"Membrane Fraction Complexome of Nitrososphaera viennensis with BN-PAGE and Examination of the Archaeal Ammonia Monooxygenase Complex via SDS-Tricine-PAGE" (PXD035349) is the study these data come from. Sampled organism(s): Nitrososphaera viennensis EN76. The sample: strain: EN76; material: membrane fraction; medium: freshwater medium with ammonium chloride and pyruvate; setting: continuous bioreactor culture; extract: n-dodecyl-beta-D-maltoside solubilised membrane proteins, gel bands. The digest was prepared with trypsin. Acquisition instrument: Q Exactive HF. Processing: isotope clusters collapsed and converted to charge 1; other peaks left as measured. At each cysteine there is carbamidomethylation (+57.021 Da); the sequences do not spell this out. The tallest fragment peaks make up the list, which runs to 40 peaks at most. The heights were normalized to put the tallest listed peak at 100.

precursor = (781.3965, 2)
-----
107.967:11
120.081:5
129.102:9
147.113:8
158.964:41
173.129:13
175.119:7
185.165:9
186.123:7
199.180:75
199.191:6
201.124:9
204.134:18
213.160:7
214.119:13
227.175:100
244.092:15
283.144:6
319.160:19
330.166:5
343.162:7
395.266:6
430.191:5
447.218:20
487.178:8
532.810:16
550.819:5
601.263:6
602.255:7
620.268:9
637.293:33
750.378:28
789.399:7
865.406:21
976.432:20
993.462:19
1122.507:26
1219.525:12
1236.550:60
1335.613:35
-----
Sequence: ILVNEQDLW(kyn)QDGK
Confidence in the match: 90%
PTMs: oxidation to kynurenine on W9 | Share of listed intensity explained: 80% | Bond coverage: 11 of 12 | Protein match: ABC uptake transporter, substrate-binding protein (NVIE_028050, A0A060HUG7) | Measured neutral mass: 1560.778 Da | Order taken from the database: none
Fragment ions:
| m/z | ion |
|---|---|
| 129.102 | y1-H2O |
| 147.113 | y1 |
| 185.165 | int. LV-CO |
| 186.123 | y2-H2O |
| 199.180 | a2 |
| 204.134 | y2 |
| 213.160 | int. LV |
| 214.119 | int. VN |
| 227.175 | b2 |
| 244.092 | int. NE |
| 319.160 | y3 |
| 343.162 | int. VNE |
| 430.191 | y4-NH3 |
| 447.218 | y4 |
| 487.178 | int. NEQD |
| 620.268 | y5-NH3 |
| 637.293 | y5 |
| 750.378 | y6 |
| 865.406 | y7 |
| 976.432 | y8-NH3 |
| 993.462 | y8 |
| 1122.507 | y9 |
| 1219.525 | y10-NH3 |
| 1236.550 | y10 |
| 1335.613 | y11 |